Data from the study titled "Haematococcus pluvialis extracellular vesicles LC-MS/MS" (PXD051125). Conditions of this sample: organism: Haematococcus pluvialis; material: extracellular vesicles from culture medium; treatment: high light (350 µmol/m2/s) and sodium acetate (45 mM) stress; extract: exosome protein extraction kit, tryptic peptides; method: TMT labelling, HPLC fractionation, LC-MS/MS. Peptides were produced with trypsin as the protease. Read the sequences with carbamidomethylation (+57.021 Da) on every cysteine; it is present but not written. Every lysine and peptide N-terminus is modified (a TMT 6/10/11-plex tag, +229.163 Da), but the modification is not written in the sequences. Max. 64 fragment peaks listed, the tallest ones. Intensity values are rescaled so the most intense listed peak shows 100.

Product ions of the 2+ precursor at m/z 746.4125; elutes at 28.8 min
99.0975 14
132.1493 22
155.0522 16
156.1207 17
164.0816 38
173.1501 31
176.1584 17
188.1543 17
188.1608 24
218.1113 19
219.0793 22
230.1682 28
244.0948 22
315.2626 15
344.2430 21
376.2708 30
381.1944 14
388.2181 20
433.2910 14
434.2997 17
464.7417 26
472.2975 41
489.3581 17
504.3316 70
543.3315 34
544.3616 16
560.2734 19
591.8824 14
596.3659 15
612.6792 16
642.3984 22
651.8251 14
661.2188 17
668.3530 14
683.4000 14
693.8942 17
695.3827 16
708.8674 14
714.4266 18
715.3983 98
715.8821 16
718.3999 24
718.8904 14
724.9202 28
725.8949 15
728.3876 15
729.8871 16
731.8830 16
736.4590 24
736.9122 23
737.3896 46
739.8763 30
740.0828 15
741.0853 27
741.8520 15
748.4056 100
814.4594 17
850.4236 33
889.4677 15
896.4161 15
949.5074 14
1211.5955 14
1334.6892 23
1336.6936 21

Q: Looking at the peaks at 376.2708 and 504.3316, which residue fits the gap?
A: A gap of 128.0608 fits glutamine (Q), residue mass 128.0586.

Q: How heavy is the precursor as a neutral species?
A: That works out to 1490.810 Da: (m/z − 1.00728) × 2.

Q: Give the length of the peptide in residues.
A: 9 residues.

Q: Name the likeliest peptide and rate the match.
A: LEAVCADQK (0.99)

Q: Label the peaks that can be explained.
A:
230.1682  whole tag
376.2708  y1
472.2975  b2
504.3316  y2
543.3315  b3
642.3984  b4
850.4236  y5